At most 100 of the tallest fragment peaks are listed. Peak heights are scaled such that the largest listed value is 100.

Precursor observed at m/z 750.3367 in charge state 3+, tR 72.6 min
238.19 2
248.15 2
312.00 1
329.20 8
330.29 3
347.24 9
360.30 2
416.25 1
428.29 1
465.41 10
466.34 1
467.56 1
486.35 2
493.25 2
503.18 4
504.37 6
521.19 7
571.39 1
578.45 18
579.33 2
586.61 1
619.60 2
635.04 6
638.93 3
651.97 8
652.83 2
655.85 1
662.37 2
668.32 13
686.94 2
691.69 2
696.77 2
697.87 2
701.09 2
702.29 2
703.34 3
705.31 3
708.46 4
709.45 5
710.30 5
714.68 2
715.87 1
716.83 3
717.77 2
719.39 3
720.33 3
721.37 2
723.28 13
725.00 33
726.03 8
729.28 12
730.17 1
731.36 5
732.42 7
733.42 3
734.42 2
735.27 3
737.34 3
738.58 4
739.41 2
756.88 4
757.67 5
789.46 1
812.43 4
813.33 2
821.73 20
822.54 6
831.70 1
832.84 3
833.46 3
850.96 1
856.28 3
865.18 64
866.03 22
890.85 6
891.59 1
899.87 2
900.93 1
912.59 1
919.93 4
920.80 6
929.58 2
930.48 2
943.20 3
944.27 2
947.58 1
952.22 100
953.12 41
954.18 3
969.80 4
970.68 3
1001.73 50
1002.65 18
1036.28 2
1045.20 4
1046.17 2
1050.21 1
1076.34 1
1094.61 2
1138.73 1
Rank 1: C[Carbamidomethyl]SVC[Propionamide]SEPIM[Oxidation]PEPGRDETVR
Probability correct: 75%
Observed mass: 2247.988 Da
Labelled peaks: 504.37 (y4); 465.41 (y8++); 578.45 (y10++); 708.46 (y12++); 821.73 (y14++); 865.18 (y15++); 952.22 (y16++); 1001.73 (y17++); 668.32 (y17+++); 1045.20 (y18++); 248.15 (b2); 347.24 (b3); 521.19 (b4); 737.34 (b6); 1094.61 (b9); 329.20 (b3-H2O); 729.28 (b13-H2O++ or b13-NH3++)

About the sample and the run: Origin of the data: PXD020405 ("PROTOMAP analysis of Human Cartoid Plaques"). Sample: Homo sapiens. Experimental condition: material: carotid atherosclerotic plaque tissue; clinical group: carotid atherosclerosis; method: SDS-PAGE in-gel tryptic digest, label-free LC-MS/MS; fraction: gel band 7. Digestion enzyme: trypsin. How were the ions fragmented? By CID. Fragments were measured at unit resolution, so match them within 0.5 m/z.